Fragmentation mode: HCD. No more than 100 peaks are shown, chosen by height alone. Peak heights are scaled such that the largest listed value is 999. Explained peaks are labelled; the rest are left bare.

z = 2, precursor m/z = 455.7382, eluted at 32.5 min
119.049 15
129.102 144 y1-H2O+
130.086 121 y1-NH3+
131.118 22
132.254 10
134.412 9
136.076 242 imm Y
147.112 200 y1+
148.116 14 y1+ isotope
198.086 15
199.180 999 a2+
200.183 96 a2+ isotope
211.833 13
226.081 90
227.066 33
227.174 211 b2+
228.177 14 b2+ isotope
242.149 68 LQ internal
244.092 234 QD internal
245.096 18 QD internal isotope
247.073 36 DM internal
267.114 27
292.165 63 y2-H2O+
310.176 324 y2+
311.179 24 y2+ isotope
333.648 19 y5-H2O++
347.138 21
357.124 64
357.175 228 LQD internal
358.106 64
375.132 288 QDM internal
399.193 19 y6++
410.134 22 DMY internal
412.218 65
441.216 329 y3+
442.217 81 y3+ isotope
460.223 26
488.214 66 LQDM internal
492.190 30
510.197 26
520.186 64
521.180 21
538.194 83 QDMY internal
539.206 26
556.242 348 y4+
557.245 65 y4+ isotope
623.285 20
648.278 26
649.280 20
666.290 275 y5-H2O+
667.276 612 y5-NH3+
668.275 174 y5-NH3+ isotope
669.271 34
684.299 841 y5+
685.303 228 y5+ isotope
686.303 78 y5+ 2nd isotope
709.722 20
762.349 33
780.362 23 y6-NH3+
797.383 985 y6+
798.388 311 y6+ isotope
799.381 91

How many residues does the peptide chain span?
The peptide has 7 residues.

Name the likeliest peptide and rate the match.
{"ILQDMYK": "high"}

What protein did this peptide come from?
THUMP domain-containing protein 1 (THUMPD1, Q9NXG2), residues 144 to 150.